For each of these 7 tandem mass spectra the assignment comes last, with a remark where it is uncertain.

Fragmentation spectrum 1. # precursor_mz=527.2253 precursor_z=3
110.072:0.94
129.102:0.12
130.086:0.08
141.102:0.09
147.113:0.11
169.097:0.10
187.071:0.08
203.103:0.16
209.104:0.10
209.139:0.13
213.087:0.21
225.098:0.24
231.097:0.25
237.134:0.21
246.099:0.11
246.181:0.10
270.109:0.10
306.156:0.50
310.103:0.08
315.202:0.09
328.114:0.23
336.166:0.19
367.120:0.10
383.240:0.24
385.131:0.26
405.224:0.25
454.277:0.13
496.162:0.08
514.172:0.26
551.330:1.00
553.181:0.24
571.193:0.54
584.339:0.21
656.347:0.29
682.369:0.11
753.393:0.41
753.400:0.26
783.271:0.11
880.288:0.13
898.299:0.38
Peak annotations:
imm. H 110.072
y1-H2O 129.102
y1-NH3 130.086
int. PA-CO 141.102
y1 147.113
int. PA 169.097
int. EG 187.071
int. AH 209.104
int. HV-CO 209.139
int. PD 213.087
b2 225.098
int. HV 237.134
y2 246.181
int. GPD 270.109
int. PAH 306.156
int. PDD 328.114
b3-H2O 367.120
y3 383.240
b3 385.131
int. PAHV 405.224
y4 454.277
b4-H2O 496.162
b4 514.172
y5 551.330
b5-H2O 553.181
b5 571.193
y6 682.369
b7 783.271
b8-H2O 880.288
b8 898.299
Peptide: HSC(+57.02)EGPDDMPAHVK
ID confidence: almost certain, 99%
Modified residues: carbamidomethylation on C3
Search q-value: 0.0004

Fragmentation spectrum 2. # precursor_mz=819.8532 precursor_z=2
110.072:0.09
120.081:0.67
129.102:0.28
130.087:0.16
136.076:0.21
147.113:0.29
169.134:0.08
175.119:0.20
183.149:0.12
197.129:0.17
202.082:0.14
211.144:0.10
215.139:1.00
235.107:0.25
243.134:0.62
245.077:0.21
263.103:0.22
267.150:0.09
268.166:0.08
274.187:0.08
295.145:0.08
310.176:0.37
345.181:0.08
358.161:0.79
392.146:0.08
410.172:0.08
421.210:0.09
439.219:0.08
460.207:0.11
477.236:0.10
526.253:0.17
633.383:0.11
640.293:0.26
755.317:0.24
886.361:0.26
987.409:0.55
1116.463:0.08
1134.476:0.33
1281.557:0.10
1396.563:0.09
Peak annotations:
imm. F 120.081
y1-H2O 129.102
y1-NH3 130.087
imm. Y 136.076
y1 147.113
int. NS 202.082
a2 215.139
int. DF-CO 235.107
b2 243.134
int. ED 245.077
int. DF 263.103
int. FF-CO 267.150
int. FF 295.145
y2 310.176
b3 358.161
int. EDF 392.146
int. DFF 410.172
y3-H2O 421.210
y3 439.219
y4 526.253
y5 640.293
y6 755.317
y7 886.361
y8 987.409
y9-H2O 1116.463
y9 1134.476
y10 1281.557
y11 1396.563
Peptide: LEDFFTMDNSEYK
ID confidence: almost certain, 99%
Modified residues: none
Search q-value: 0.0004

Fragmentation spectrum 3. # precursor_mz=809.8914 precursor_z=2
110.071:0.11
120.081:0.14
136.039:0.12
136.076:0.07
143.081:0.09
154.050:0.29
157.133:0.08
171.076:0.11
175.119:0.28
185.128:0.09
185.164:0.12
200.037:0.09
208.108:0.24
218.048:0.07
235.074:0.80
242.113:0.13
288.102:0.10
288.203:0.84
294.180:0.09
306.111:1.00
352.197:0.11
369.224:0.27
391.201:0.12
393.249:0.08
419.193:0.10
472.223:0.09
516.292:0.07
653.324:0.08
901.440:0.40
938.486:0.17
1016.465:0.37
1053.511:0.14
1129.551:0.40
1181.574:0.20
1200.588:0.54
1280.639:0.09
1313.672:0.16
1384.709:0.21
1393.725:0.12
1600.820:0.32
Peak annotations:
imm. F 120.081
imm. Y 136.076
int. AL-CO 157.133
b2-CH4SO 171.076
y1 175.119
int. AL 185.128
b2 235.074
b3-CH4SO 242.113
b3-H2O 288.102
y2 288.203
b3 306.111
a4 391.201
b4 419.193
b5-H2O 472.223
y5 653.324
y7 901.440
y8 1016.465
y9 1129.551
y10 1200.588
y11 1313.672
y12 1384.709
Peptide: SM(+15.99)ALALDTFYSDLR
ID confidence: almost certain, 99%
Modified residues: oxidation on M2
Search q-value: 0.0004

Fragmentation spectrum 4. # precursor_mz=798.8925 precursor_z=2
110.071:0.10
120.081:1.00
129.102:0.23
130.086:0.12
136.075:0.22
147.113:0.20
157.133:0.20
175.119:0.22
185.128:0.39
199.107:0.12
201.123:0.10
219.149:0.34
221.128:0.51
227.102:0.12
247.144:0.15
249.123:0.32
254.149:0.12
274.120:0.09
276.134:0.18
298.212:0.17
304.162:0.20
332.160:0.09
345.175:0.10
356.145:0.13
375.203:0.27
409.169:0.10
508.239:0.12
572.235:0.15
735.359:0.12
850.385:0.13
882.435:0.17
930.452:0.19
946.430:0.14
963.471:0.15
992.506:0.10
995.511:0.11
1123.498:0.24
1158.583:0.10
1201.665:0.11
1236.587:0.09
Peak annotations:
imm. F 120.081
y1-H2O 129.102
y1-NH3 130.086
imm. Y 136.075
y1 147.113
a2 219.149
b2 247.144
y3-CH4SO 345.175
b3 375.203
y3 409.169
y4-CH4SO 508.239
y4 572.235
y7-CH4SO 882.435
y7 946.430
y8-CH4SO 995.511
y9-CH4SO 1158.583
Peptide: VFQYLFNLYM(+15.99)DK
ID confidence: almost certain, 99%
Modified residues: oxidation on M10
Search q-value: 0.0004

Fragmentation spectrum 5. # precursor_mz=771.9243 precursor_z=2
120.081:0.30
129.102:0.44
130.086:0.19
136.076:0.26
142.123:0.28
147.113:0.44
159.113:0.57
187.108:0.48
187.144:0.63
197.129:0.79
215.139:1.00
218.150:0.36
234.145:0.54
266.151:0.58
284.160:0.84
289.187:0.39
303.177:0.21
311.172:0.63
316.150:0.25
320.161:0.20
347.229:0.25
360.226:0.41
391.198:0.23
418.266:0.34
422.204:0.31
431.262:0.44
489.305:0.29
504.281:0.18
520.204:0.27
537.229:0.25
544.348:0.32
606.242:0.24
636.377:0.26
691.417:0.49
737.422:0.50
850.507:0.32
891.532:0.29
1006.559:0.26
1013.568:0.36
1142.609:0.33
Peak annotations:
imm. F 120.081
y1-H2O 129.102
y1-NH3 130.086
imm. Y 136.076
y1 147.113
int. SV-CO 159.113
int. SV 187.108
a2 187.144
b2-H2O 197.129
b2 215.139
y2 234.145
b3-H2O 284.160
int. SVE 316.150
int. TFA 320.161
y3 347.229
int. TFAA 391.198
y4 418.266
y5 489.305
y6 636.377
y7 737.422
y8 850.507
y9 1013.568
y10 1142.609
Peptide: LTSVEYLTFAAISK
ID confidence: about even, 50%
Runners-up: ITSVEYLTFAAISK [about even, 50%]
The I/L forms fit the peaks equally well.

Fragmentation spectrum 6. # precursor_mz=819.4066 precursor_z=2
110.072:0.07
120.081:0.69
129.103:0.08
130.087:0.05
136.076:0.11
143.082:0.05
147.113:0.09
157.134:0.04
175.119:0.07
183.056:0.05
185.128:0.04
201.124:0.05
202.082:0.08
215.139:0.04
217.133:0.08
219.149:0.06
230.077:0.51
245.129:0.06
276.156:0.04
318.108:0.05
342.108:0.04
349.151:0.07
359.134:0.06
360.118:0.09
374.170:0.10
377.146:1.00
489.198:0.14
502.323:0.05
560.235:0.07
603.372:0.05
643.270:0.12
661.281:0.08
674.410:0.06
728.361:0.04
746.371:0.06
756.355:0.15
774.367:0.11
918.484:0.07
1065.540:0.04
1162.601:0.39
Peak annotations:
imm. F 120.081
y1-H2O 129.103
y1-NH3 130.087
y1 147.113
a2 202.082
int. TL 215.139
int. PF-CO 217.133
b2 230.077
int. PF 245.129
y2 276.156
a3 349.151
b3-H2O 359.134
b3-NH3 360.118
int. PFE 374.170
b3 377.146
int. PFED 489.198
y4 502.323
int. PFEDA 560.235
y5 603.372
int. PFEDAT 661.281
y6 674.410
y8 918.484
y9 1065.540
y10 1162.601
Peptide: NDFVPFEDATLIEK
ID confidence: almost certain, 99%
Modified residues: none
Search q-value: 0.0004

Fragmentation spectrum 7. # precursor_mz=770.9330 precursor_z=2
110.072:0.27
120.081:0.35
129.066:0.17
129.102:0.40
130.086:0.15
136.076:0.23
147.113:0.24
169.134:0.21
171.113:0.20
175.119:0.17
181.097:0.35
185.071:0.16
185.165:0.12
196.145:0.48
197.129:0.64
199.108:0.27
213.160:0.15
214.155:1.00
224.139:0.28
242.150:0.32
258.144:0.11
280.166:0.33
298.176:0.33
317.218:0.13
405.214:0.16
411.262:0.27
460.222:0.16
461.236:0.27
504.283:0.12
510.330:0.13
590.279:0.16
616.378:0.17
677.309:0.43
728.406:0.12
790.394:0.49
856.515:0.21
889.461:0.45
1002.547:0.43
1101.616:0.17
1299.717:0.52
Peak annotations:
y1-H2O 129.102
y1-NH3 130.086
y1 147.113
int. PT-CO 171.113
int. PT-H2O 181.097
int. VL-CO 185.165
int. PT 199.108
int. VL 213.160
a2 214.155
b2-H2O 224.139
b2 242.150
y2-H2O 258.144
int. PTV-H2O 280.166
int. PTV 298.176
int. LPTV 411.262
y4 461.236
int. PTVLV 510.330
y5 590.279
y6 677.309
y7 790.394
y8 889.461
y9 1002.547
y10 1101.616
y12 1299.717
Peptide: QLPTVLVLSEGQEK
ID confidence: almost certain, 99%
Modified residues: none
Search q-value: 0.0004

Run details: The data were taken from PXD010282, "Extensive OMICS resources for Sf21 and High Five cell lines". Organisms in this study: Spodoptera frugiperda and Trichoplusia ni. The protease used was trypsin. Where isotope peaks gave a fragment's charge, it was converted to its singly charged m/z.